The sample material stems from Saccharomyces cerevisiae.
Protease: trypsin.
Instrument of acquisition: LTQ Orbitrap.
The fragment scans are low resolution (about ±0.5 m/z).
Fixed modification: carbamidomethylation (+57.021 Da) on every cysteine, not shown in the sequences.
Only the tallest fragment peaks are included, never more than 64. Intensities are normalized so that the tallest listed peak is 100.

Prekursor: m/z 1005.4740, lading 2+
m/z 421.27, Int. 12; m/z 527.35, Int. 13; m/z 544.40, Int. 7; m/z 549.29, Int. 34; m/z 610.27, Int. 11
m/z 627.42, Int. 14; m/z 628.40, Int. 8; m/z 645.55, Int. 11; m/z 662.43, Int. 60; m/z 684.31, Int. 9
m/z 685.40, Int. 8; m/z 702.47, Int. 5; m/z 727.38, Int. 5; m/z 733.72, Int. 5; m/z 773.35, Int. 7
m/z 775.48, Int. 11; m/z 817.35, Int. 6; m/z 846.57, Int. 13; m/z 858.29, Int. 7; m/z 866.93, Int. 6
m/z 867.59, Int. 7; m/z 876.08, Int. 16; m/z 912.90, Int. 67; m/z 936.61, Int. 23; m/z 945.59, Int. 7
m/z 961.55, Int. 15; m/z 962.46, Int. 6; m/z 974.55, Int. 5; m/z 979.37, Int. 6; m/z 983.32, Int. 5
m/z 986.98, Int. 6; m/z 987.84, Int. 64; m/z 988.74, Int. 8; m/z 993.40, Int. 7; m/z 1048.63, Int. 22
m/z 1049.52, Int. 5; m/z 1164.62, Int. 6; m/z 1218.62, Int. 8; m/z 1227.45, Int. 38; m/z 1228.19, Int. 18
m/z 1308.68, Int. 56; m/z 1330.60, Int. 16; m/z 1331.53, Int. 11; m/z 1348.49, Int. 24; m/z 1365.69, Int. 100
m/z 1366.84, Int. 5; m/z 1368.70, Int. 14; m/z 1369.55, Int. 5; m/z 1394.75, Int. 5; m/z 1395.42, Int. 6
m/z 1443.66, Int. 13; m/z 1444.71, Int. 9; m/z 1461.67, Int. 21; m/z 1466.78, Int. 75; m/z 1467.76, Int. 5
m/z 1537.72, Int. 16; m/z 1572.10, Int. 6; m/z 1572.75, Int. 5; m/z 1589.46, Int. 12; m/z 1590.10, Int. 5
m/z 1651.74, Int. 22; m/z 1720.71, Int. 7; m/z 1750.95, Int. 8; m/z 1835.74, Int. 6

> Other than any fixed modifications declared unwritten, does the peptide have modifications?
No, none to report.

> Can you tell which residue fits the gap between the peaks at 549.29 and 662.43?
The difference is 113.14, which corresponds to leucine or isoleucine (L/I), residue mass 113.08.

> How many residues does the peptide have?
18 amino acid residues.

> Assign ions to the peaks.
421.27 -> y3 +MDR, 549.29 -> y4 +Q, 662.43 -> y5 +L, 775.48 -> y6 +I, 846.57 -> y7 +A, 961.55 -> y8 +D, 1048.63 -> y9 +S, 1308.68 -> y11 +PY, 1365.69 -> y12 +G, 1466.78 -> y13 +T, 1537.72 -> y14 +A, 1651.74 -> y15 +N, 1750.95 -> y16 +V, 876.08 -> y16^2, 544.40 -> b5, 645.55 -> b6 +T, 702.47 -> b7 +G, 1164.62 -> b11, 1348.49 -> b13 +AI, 1461.67 -> b14 +L, 1720.71 -> b16 +QM, 1835.74 -> b17 +D, 866.93 -> y16-H2O^2, 527.35 -> b5-NH3, 627.42 -> b6-H2O, 684.31 -> b7-H2O, 945.59 -> b9-NH3, 1218.62 -> b12-NH3, 1330.60 -> b13-H2O, 1443.66 -> b14-H2O, 1572.75 -> b15-NH3, 1331.53 -> b13-H2O 13C, 1366.84 -> y12 13C, 1467.76 -> y13 13C

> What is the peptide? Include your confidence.
- CVVNATGPYSDAILQMDR	confident

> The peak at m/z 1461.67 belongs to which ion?
What appears at m/z 1461.67 is b14, namely the first 14 residues (CVVNATGPYSDAIL), charge 1+.

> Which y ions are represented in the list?
y3, y4, y5, y6, y7, y8, y9, y11, y12, y13, y14, y15 and y16.

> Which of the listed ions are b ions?
b5, b6, b7, b11, b13, b14, b16 and b17.